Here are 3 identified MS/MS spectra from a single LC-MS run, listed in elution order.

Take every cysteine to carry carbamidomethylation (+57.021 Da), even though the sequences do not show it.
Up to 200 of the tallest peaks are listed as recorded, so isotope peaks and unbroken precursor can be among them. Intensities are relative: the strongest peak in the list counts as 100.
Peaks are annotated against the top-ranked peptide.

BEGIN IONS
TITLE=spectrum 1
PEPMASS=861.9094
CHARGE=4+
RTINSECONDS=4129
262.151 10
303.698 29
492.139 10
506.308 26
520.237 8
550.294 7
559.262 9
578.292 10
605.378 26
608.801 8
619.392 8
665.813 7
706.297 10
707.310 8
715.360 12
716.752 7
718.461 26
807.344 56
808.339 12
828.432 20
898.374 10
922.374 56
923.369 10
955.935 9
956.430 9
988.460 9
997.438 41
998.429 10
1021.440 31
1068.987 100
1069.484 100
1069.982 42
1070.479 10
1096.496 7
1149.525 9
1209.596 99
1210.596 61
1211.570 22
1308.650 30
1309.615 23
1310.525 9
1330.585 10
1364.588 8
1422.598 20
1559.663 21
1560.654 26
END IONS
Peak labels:
mz,ion
262.151,y(2)
492.139,int. SCED
506.308,b(5)
520.237,y(4)
578.292,int. PETHL
605.378,b(6)
706.297,y(6)
718.461,b(7)
807.344,y(7)
922.374,y(8)
955.935,y(16)++
956.430,y(16)++ M+1
1021.440,y(9)
1068.987,y(18)++
1069.484,y(18)++ M+1
1069.982,y(18)++ M+2
1070.479,y(18)++ M+3
1209.596,b(11)
1210.596,b(11) M+1
1308.650,b(12)
1422.598,y(12)
1559.663,y(13)
1560.654,y(13) M+1
Sequences that fit:
1) LVVGHVLSCEDVPETHLHLCQVDTGEEESR: 0.90
Backbone bonds with an ion: 14 of 29
Protein match: Phenylalanine--tRNA ligase beta subunit (pheT, Q8CWX2)
Protein positions: 45-74
Precursor neutral mass: 3443.608 Da
Order taken from the database: L1-H5, S8-D11, P13-E14, T15-L17, L19-Q21, G25-E26, S29-R30

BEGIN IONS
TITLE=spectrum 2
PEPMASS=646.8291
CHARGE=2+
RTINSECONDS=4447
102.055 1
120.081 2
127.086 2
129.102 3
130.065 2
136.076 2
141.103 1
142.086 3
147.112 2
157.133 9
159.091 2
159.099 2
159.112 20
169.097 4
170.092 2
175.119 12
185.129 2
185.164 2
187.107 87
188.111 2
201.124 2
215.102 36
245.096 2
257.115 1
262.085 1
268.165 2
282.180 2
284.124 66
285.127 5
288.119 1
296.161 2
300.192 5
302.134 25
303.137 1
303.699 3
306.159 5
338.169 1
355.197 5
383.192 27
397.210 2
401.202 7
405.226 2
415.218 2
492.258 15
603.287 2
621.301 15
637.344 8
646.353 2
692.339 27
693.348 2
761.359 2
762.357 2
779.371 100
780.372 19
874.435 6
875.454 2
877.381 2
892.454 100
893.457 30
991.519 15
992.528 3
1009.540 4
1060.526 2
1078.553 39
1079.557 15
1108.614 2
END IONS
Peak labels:
mz,ion
102.055,imm E
175.119,y(1)
187.107,a(2)
188.111,a(2) M+1
201.124,int. LS
215.102,b(2)
282.180,int. SVL-H2O
284.124,b(3)-H2O
285.127,b(3)-H2O M+1
288.119,int. SAE
300.192,int. SVL
302.134,b(3)
303.137,b(3) M+1
306.159,y(2)
383.192,b(4)-H2O
401.202,b(4)
405.226,y(3)
492.258,y(4)
603.287,y(5)-H2O
621.301,y(5)
692.339,y(6)
693.348,y(6) M+1
761.359,y(7)-H2O
762.357,y(7)-H2O M+1
779.371,y(7)
780.372,y(7) M+1
874.435,y(8)-H2O
892.454,y(8)
893.457,y(8) M+1
991.519,y(9)
992.528,y(9) M+1
1078.553,y(10)
1079.557,y(10) M+1
Sequences that fit:
1) DVSVLSAESVMR: 0.99
Backbone bonds with an ion: 10 of 11
Protein match: D-alanine--D-alanine ligase (ddl, P95803)
Protein positions: 18-29
Precursor neutral mass: 1291.644 Da
Order taken from the database: D1-V2

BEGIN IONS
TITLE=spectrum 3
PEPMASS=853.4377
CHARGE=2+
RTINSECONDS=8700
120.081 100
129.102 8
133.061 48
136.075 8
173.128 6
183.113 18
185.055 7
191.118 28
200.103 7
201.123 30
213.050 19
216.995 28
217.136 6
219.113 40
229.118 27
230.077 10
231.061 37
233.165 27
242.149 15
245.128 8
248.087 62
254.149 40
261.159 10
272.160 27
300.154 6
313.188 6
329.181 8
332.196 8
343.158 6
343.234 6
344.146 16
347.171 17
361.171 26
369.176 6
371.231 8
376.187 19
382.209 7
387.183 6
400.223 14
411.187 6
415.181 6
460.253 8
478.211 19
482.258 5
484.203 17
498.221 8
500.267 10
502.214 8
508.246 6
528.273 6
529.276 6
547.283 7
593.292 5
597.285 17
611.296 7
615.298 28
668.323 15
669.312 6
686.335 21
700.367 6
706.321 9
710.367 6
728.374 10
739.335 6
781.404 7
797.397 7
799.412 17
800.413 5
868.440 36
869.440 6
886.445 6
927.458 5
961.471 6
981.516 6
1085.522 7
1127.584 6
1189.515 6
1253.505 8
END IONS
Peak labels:
mz,ion
120.081,imm F
133.061,y(1)
173.128,a(2)
183.113,b(2)-H2O
191.118,int. AF-CO
200.103,int. QA
201.123,b(2)
219.113,int. AF
229.118,int. VE
230.077,y(2)-H2O
231.061,y(2)-NH3
233.165,int. FL-CO
242.149,int. LQ
248.087,y(2)
254.149,b(3)-H2O
261.159,int. FL
272.160,b(3)
300.154,int. AVE
313.188,int. LQA
329.181,int. SLQ
332.196,int. AFL
343.158,y(3)-H2O
343.234,a(4)
344.146,y(3)-NH3
347.171,int. QAF
361.171,y(3)
371.231,b(4)
376.187,int. FLD
415.181,int. AVED
460.253,int. LQAF
482.258,b(5)-H2O
500.267,b(5)
508.246,y(4)
597.285,b(6)-H2O
615.298,b(6)
710.367,b(7)-H2O
728.374,b(7)
781.404,b(8)-H2O
799.412,b(8)
800.413,b(8) M+1
868.440,b(9)-H2O
869.440,b(9)-H2O M+1
886.445,b(9)
961.471,y(9)-NH3
981.516,b(10)-H2O
1127.584,b(11)
Sequences that fit:
1) ISAVEDLASLQAFLDN: 0.99
Backbone bonds with an ion: 13 of 15
Protein match: Malonyl CoA-acyl carrier protein transacylase (fabD, Q8CWW8)
Protein positions: 291-306
Precursor neutral mass: 1704.861 Da
Order taken from the database: I1-S2, L10-Q11

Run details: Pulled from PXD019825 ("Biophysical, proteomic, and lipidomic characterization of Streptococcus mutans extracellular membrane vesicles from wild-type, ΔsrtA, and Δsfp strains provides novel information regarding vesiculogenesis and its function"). The biological source of the sample is Streptococcus mutans serotype C. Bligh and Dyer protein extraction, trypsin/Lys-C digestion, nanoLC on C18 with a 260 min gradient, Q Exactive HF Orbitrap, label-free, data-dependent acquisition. Recorded for this sample: material: cytoplasmic membrane; medium: Terleckyj defined medium; genotype: sfp deletion. Proteolysis was carried out with trypsin. Mass spectrometer: Q Exactive HF.